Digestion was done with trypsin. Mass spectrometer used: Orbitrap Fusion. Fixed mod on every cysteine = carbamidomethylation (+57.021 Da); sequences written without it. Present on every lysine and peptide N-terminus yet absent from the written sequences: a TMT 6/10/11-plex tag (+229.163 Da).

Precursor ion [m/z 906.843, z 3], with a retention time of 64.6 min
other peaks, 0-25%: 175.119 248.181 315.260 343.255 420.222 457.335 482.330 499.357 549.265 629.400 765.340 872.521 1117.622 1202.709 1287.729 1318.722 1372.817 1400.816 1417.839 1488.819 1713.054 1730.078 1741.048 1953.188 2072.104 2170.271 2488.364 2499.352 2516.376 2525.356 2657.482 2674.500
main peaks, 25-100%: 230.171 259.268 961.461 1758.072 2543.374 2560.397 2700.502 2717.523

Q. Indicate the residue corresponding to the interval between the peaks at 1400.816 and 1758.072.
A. The spacing of 357.256 matches lysine (K) with a TMT 6/10/11-plex tag, whose residue mass is 357.258.

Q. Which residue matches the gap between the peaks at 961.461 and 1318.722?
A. The observed gap, 357.261, agrees with the residue mass of lysine (K) with a TMT 6/10/11-plex tag, 357.258.

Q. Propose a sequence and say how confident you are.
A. IRFPETSGIGIKPVSEEGTSR (confidence 0.99)

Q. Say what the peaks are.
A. y1 at 175.119, cleaved tag at 230.171, a1 at 315.260, b1 at 343.255, y4 at 420.222, b2-NH3 at 482.330, b2 at 499.357, y5 at 549.265, b3-NH3 at 629.400, y7 at 765.340, b5 at 872.521, y9 at 961.461, b8 at 1117.622, b10 at 1287.729, y10 at 1318.722, a11 at 1372.817, b11 at 1400.816, y12 at 1488.819, a12 at 1730.078, b12-NH3 at 1741.048, b12 at 1758.072, b16 at 2170.271